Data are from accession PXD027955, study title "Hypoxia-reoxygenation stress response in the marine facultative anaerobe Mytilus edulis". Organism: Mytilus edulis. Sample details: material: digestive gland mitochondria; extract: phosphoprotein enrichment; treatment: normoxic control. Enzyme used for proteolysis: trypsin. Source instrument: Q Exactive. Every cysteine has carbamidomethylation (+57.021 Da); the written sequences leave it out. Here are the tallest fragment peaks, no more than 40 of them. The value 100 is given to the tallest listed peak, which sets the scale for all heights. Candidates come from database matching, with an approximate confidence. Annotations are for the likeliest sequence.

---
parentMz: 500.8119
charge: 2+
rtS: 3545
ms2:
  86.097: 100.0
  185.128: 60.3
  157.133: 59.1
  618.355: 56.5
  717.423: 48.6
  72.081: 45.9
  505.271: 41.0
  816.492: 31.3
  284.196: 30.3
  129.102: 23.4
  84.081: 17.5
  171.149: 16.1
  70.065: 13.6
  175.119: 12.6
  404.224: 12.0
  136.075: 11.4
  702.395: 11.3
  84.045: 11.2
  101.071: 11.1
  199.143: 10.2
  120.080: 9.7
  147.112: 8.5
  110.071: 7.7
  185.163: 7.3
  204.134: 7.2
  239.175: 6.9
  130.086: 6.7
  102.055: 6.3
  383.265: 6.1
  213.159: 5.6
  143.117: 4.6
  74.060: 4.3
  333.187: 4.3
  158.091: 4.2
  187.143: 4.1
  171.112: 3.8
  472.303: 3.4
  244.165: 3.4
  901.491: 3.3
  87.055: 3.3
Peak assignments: y1 +R at 175.119; y3 +TG at 333.187; y4 +A at 404.224; y5 +T at 505.271; y6 +I at 618.355; y7 +V at 717.423; y8 +V at 816.492; b2 +AI at 185.128; b3 +V at 284.196; b4 +V at 383.265; y1-NH3 at 158.091; a2 at 157.133; VV-CO internal at 171.149; IV-CO internal at 185.163; VV internal at 199.143; IV internal at 213.159; imm(V) at 72.081; imm(T) at 74.060; imm(L/I) at 86.097
Matches:
* AIVVITATGR (confidence 0.99)
PTMs: none
Protein match: Pyruvate kinase (MEDL_68275, A0A8S3VRA1)
Residues: 413-422
Observed mass: 999.609 Da
Residues the ladder does not order: A1-I2, T8-G9